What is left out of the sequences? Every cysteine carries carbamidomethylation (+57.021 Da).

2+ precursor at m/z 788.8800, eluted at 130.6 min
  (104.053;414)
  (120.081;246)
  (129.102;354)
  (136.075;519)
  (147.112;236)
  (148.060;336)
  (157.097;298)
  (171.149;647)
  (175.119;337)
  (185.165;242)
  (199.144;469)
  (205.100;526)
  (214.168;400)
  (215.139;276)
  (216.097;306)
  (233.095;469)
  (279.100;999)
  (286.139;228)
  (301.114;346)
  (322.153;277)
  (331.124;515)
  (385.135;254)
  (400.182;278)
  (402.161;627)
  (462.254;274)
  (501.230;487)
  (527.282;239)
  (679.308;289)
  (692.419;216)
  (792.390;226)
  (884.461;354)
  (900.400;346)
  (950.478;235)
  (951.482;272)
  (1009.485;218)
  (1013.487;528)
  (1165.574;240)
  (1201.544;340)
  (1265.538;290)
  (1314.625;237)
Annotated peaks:
104.053,imm. M
148.060,y1
216.097,b2
279.100,y2
286.139,internal DAV
301.114,internal NDA
331.124,b3
385.135,b4-NH3
400.182,internal NDAV
402.161,b4
501.230,b5
900.400,b9
1013.487,b10
Proposed peptide: TNDAVVDGQLLATME, confident
PTMs: none
Calculated monoisotopic mass: 1575.7450 Da
Error: +0.3 ppm
Backbone bonds with an ion: 8 of 14
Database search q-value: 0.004
Measured neutral mass: 1575.745 Da

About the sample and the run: The sample: organism: microbial mat metagenome (Epsilon- and Gammaproteobacteria); material: filamentous microbial biofilm; setting: shallow-water marine gas vent, about 3 m depth; extract: total protein, Laemmli buffer and urea, in-gel trypsin digest; method: label-free nanoLC-MS/MS, C18, Q Exactive HF, data-dependent acquisition. Digestion was done with trypsin.